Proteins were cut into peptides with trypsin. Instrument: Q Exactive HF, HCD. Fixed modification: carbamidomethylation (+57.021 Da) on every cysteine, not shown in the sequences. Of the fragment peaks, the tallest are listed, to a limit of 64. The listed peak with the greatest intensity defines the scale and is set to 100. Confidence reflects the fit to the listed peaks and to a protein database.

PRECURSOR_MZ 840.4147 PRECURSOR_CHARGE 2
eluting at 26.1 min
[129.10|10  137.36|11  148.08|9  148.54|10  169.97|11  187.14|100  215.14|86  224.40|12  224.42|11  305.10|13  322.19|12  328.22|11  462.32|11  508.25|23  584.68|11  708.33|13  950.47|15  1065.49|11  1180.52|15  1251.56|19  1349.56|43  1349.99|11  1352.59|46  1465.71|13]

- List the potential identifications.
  {"TLLTADDNKAEGEFR": "99%"}

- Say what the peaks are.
  y2 (322.19); y4 (508.25); y6 (708.33); y8 (950.47); y9 (1065.49); y10 (1180.52); y11 (1251.56); y12 (1352.59); y13 (1465.71); b2 (215.14); b3 (328.22); a2 (187.14)

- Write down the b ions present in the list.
  b2 and b3.